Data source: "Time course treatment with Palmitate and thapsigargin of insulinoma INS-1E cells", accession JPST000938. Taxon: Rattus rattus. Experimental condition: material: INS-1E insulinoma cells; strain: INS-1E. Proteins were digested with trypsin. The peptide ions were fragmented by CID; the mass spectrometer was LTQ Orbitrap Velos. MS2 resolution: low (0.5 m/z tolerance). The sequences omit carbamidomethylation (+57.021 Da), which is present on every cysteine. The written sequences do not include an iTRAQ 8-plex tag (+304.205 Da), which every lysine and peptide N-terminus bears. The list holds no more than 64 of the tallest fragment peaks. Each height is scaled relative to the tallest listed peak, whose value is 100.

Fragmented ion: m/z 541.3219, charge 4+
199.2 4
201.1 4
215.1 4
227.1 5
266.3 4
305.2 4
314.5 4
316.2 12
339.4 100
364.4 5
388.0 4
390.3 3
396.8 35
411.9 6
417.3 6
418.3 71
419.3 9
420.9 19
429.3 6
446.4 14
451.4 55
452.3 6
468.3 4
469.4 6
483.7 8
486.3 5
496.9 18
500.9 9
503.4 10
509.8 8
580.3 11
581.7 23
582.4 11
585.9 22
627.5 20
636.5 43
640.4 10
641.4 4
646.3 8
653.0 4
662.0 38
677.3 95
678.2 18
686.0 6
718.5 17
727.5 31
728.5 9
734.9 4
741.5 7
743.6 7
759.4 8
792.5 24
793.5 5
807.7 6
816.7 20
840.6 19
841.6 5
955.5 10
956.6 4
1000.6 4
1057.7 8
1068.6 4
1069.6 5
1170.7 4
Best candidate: ILPVLCGLTVDPEK
Conf.: 99%
PTMs: only the fixed ones | Theoretical neutral mass: 2161.2642 Da | Mass error: -2.6 ppm | Explained intensity: 79% | Bond coverage: 12 of 13 | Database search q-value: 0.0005 | Order not shown by the fragments: P3-V4
What each peak is:
- y1, 451.4
- y2, 580.3
- y3^2, 339.4
- y4, 792.5
- y4^2, 396.8
- y5^2, 446.4
- y6^2, 496.9
- y8^2, 581.7
- y9^2, 662.0
- y10^2, 718.5
- y12^2, 816.7
- b1, 418.3
- b4, 727.5
- b5, 840.6
- b5^2, 420.9
- b6, 1000.6
- b6^2, 500.9
- b7, 1057.7
- b8, 1170.7
- b8^2, 585.9
- b9^2, 636.5
- b10^2, 686.0
- b11^2, 743.6
- y9-H2O^2, 653.0
- b9-H2O^2, 627.5
- a1, 390.3
- a2, 503.4
- y3 or b10-H2O^2, 677.3
- b1+i, 419.3
- y1+i, 452.3
- b4+i, 728.5
- y4+i, 793.5
- b5+i, 841.6